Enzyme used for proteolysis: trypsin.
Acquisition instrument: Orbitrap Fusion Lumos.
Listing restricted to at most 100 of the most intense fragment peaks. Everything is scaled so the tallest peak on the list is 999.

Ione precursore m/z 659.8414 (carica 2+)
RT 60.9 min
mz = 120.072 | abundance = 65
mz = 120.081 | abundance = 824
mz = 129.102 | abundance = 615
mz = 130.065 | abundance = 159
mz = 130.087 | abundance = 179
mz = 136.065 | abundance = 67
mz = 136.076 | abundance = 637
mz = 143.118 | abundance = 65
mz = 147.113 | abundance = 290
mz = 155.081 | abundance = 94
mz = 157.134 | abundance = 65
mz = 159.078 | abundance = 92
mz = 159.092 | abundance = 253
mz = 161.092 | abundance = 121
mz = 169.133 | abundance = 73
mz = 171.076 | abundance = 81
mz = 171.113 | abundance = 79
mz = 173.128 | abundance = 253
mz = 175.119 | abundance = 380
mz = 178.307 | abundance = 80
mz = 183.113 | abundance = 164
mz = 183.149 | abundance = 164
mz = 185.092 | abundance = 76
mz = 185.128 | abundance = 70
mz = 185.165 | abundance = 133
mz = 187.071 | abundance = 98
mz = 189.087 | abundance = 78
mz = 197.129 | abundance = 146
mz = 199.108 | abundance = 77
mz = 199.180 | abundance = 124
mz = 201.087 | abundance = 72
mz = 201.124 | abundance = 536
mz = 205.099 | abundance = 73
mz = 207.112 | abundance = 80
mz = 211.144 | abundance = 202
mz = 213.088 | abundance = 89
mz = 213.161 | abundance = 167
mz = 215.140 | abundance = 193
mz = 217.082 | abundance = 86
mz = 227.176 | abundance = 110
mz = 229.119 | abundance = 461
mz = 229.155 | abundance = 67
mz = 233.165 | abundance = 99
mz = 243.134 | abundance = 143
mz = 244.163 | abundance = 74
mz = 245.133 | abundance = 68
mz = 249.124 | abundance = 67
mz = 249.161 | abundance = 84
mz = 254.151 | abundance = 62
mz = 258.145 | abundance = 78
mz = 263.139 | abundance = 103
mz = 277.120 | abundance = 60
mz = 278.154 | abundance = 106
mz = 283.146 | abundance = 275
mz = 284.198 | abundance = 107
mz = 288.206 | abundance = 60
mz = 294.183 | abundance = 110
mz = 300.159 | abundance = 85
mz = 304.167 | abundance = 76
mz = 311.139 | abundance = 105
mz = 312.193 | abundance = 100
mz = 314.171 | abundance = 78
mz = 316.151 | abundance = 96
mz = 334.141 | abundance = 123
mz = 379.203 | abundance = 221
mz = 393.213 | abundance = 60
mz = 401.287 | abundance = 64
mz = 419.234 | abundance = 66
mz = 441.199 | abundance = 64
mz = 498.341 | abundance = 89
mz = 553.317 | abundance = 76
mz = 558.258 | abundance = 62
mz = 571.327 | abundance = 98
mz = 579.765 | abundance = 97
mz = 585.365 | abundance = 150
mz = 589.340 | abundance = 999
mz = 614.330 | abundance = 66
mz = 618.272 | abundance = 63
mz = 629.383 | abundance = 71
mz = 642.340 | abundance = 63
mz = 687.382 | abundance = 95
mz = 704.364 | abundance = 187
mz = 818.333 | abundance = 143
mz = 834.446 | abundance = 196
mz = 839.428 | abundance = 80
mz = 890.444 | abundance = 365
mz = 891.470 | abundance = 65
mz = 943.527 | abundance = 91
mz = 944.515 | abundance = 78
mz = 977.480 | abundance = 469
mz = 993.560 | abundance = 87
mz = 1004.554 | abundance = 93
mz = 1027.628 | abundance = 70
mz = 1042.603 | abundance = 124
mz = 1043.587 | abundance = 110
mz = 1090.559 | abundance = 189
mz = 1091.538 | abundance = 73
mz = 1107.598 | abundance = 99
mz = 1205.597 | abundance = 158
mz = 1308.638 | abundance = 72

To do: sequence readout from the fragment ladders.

For precursor m/z 659.8414 and charge 2+: neutral mass 1317.668 Da.

y series from the C-terminal end, starting value H2O + H+ (19.018):
y1 147.113: +128.095 = K
y2 278.154: +131.041 = M
y3 379.203: +101.049 = T
y5 589.340: +210.137 = a mass that would fit L/I + P
y6 704.364: +115.024 = D
y7 890.444: +186.080 = W
y8 977.480: +87.036 = S
y9 1090.559: +113.079 = L/I
y10 1205.597: +115.038 = D
Between the last y ion and the whole peptide (MH+): 113.08 = L/I

These singly charged ions give only part of the sequence: LDLSWD{210.137}TMK. Mass does not tell L from I, so L stands for either.

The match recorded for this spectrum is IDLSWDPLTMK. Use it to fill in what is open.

210.137 Da is PL, whose residues add up to 210.137.
Total: 1317.664 Da calculated, 1317.668 Da from the precursor.

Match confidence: 99%
Peaks accounted for: 129.10 (y1-18), 130.09 (y1-17), 147.11 (y1), 159.09 (imm. W), 201.12 (a2), 229.12 (b2), 278.15 (y2), 294.18 (PLT-18 internal), 312.19 (PLT internal), 316.15 (DLS internal), 379.20 (y3), 571.33 (y5-18), 589.34 (y5), 704.36 (y6), 890.44 (y7), 977.48 (y8), 1090.56 (y9), 1205.60 (y10)